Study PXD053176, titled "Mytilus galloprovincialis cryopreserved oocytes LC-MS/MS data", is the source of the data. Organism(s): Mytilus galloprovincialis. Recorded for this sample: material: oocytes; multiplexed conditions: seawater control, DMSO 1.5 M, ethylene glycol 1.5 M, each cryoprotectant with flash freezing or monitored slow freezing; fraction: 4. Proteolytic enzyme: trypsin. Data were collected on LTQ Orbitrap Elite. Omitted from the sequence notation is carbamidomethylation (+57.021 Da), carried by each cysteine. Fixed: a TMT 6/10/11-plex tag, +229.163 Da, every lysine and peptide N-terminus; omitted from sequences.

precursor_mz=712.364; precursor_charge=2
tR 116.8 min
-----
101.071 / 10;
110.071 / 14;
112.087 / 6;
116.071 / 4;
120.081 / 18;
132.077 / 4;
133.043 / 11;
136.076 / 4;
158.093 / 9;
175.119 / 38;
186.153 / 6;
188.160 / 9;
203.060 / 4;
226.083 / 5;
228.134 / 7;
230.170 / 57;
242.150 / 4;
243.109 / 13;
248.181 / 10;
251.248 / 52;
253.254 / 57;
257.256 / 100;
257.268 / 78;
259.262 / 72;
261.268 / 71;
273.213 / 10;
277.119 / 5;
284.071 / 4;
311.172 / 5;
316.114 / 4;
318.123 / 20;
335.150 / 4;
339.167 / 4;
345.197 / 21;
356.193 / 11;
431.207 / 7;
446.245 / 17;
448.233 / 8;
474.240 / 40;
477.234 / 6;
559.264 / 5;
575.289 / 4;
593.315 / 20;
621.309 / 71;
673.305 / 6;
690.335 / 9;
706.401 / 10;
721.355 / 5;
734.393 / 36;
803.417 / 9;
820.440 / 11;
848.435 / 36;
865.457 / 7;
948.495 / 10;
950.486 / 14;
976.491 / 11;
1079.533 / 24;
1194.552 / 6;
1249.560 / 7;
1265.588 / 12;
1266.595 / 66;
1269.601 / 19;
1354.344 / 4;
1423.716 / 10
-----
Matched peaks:
175.119 y1
335.150 y2
448.233 y3
690.335 y5
803.417 y6
950.486 y7
1079.533 y8
345.197 b1
474.240 b2
621.309 b3
734.393 b4
848.435 b5
976.491 b6
158.093 y1-NH3
318.123 y2-NH3
431.207 y3-NH3
559.264 y4-NH3
673.305 y5-NH3
446.245 a2
593.315 a3
706.401 a4
820.440 a5
948.495 a6
1423.716 p
356.193 internal LNQ
101.071 imm. Q
112.087 imm. R-NH3
120.081 imm. F
133.043 imm. C(cam)
230.170 intact tag
Peptide matches:
1. DEFLNQLCR (prob. 99%)
Explained intensity: 45%; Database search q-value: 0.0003; Protein match: Sulfhydryl light chain (MGAL_10B003648, A0A8B6FBT9); Measured neutral mass: 1422.713 Da; Residues whose order the peaks leave open: none